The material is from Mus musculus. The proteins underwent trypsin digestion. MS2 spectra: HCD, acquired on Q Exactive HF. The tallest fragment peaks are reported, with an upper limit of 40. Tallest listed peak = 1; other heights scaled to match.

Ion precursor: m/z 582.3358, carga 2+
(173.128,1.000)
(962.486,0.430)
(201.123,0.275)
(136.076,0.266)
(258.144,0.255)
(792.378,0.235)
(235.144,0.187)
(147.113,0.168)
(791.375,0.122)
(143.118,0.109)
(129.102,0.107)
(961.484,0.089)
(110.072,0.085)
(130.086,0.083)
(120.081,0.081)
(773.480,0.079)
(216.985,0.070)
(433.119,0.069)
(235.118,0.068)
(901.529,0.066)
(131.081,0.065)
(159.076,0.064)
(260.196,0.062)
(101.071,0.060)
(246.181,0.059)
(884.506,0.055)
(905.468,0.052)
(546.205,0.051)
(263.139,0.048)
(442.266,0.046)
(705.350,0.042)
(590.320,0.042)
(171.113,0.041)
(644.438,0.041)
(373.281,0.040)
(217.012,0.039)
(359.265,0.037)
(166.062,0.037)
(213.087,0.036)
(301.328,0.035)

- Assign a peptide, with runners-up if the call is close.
  1. VYQEASIILK	near certain

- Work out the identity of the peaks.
  Imm-Q 101.071, y1-H2O 129.102, y1-NH3 130.086, Imm-Y 136.076, y1 147.113, a2 235.144, y2 260.196, b2 263.139, y3 373.281, y8-H2O++ 442.266, y6 644.438, y7 773.480, y8-NH3 884.506, y8 901.529

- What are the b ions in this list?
  b2.